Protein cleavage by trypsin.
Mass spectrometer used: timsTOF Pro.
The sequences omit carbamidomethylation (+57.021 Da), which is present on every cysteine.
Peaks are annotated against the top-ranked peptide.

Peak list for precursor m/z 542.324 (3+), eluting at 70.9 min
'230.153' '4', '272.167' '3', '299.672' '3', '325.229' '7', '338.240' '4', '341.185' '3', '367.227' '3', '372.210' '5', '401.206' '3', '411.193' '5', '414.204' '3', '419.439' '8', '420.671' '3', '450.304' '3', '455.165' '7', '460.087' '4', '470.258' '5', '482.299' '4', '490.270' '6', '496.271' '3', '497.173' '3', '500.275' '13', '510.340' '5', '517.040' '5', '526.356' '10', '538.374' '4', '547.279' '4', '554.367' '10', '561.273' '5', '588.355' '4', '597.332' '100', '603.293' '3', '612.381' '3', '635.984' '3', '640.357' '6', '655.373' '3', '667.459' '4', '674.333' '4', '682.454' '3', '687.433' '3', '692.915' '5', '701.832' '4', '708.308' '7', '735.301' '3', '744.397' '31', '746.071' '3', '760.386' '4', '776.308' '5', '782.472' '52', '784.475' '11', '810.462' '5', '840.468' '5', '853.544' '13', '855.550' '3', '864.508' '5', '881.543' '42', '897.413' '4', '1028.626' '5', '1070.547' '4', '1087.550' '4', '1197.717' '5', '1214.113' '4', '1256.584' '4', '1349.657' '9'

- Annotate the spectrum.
  272.167 = y2 +PR, 401.206 = y3 +E, 500.275 = y4 +V, 597.332 = y5 +P, 744.397 = y6 +F, 554.367 = b6, 667.459 = b7 +I, 782.472 = b8 +D, 881.543 = b9 +V, 1028.626 = b10 +F, 338.240 = b3-NH3, 325.229 = b7-H2O²⁺, 864.508 = b9-NH3, 853.544 = a9

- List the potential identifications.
  KLLGAAIDVFPVEPR
Reliability: 0.90
Close rivals: none found

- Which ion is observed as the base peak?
  m/z 597.332 is identified as y5, representing the last 5 residues (PVEPR), charge 1+.

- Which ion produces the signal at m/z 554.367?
  m/z 554.367 represents b6, namely the first 6 residues (KLLGAA), charge 1+.

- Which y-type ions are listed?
  y2, y3, y4, y5 and y6.

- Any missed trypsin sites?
  Yes, 1; the enzyme did not cut after K1.